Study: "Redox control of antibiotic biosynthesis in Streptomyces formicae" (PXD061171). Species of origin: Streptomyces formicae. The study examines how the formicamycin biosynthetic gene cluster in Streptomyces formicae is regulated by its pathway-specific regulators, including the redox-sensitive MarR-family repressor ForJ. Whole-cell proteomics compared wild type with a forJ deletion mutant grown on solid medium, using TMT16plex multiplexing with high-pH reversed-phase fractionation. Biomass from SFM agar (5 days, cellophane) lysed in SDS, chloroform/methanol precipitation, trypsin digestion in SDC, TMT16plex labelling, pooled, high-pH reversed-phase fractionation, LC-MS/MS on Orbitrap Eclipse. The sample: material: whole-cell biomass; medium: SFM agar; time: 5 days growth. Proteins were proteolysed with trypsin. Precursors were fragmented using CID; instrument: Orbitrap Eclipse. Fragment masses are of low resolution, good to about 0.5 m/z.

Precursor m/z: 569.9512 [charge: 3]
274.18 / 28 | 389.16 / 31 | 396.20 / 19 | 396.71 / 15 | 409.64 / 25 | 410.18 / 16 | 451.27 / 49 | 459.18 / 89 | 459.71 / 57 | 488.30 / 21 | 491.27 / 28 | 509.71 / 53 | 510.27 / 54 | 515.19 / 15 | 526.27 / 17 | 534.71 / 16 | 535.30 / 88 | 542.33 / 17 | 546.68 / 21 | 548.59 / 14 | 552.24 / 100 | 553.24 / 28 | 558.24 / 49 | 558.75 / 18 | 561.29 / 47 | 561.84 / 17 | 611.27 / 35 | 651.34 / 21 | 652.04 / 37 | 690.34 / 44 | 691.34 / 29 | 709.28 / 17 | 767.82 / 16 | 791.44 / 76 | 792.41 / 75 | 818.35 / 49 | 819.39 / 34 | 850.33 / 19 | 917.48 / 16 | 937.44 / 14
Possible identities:
* (+304.21)-GEPDDVTDSVDVR (prob. 99%)
Modified residues: a TMTpro tag on the N-terminus
Elemental formula: C64[13C]7H115N17[15N]2O29
Explained intensity: 41%
Backbone bonds with an ion: 8 of 12
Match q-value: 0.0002
Source protein: Uncharacterized protein (KY5_3378c, A0A291QA49)
Protein's organism: Streptomyces formicae
Neutral mass: 1706.832 Da
Stretches of unproven order: G1-E2, P3-D5, D8-S9
Assignments:
274.18 / 28 = y2 | 389.16 / 31 = y3 | 396.20 / 19 = y7²⁺ | 396.71 / 15 = n/a | 409.64 / 25 = n/a | 410.18 / 16 = n/a | 451.27 / 49 = n/a | 459.18 / 89 = b6²⁺ | 459.71 / 57 = n/a | 488.30 / 21 = y4 | 491.27 / 28 = b2 | 509.71 / 53 = b7²⁺ | 510.27 / 54 = n/a | 515.19 / 15 = n/a | 526.27 / 17 = n/a | 534.71 / 16 = n/a | 535.30 / 88 = n/a | 542.33 / 17 = n/a | 546.68 / 21 = n/a | 548.59 / 14 = n/a | 552.24 / 100 = n/a | 553.24 / 28 = n/a | 558.24 / 49 = b8-H2O²⁺ or y5-NH3 | 558.75 / 18 = n/a | 561.29 / 47 = n/a | 561.84 / 17 = n/a | 611.27 / 35 = b9²⁺ | 651.34 / 21 = b10-H2O²⁺ | 652.04 / 37 = n/a | 690.34 / 44 = y6 | 691.34 / 29 = n/a | 709.28 / 17 = n/a | 767.82 / 16 = b12²⁺ | 791.44 / 76 = y7 | 792.41 / 75 = n/a | 818.35 / 49 = b5 | 819.39 / 34 = n/a | 850.33 / 19 = n/a | 917.48 / 16 = b6 | 937.44 / 14 = n/a